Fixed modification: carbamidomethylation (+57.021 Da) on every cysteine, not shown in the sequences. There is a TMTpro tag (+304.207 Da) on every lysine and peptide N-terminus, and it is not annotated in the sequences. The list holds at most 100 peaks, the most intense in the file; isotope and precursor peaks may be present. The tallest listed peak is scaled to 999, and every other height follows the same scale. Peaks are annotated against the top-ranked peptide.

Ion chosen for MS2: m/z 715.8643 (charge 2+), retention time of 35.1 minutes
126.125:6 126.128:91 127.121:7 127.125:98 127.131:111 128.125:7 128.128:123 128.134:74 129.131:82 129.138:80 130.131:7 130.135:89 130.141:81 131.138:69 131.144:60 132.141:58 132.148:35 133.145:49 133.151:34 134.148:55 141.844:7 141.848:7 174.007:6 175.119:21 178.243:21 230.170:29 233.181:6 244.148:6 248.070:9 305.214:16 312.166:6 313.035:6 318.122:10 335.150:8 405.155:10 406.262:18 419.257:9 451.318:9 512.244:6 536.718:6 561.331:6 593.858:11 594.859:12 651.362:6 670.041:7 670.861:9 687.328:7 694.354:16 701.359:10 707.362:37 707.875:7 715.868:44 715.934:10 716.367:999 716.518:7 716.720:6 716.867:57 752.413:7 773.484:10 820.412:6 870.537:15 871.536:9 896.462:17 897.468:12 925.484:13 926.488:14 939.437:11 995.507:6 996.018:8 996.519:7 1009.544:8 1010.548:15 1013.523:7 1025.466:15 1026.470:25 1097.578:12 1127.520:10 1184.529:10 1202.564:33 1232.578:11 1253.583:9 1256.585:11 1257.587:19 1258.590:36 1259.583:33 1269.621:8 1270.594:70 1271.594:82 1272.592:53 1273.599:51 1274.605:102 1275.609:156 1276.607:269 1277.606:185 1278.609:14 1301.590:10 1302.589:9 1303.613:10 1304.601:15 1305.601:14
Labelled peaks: {"128.128": "reporter", "127.131": "reporter", "127.125": "reporter", "126.128": "reporter", "130.135": "reporter", "129.131": "reporter", "130.141": "reporter", "129.138": "reporter", "128.134": "reporter", "131.138": "reporter", "131.144": "reporter", "132.141": "reporter", "134.148": "reporter", "133.145": "reporter", "715.868": "parent(2+)", "132.148": "reporter", "133.151": "reporter", "175.119": "y1", "406.262": "b1", "896.462": "b7", "305.214": "intact tag", "1025.466": "y10", "897.468": "b7 isotope", "405.155": "y3-NH3", "318.122": "y2-NH3", "335.150": "y2", "1009.544": "b8", "128.125": "reporter", "752.413": "b5", "127.121": "reporter", "130.131": "reporter", "651.362": "b4", "126.125": "reporter"}
Rank 1: TSSATSGLSCR, high, 90%
Modifications: only the fixed ones; Calculated monoisotopic mass: 1429.7156 Da; Precursor mass error: -1.1 ppm; Matched intensity: 34%; From protein: Cilia- and flagella-associated protein 97 (CFAP97, Q9P2B7); Taxon: Homo sapiens; Observed mass: 1429.714 Da

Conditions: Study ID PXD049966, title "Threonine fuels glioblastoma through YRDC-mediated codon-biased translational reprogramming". The specimen is from Homo sapiens. The sample: strain: GSC456; material: glioblastoma stem cells; health: glioblastoma; fraction: 04. Digestion of the proteins employed trypsin. Fragmentation was carried out by HCD, with Orbitrap Fusion Lumos as the instrument.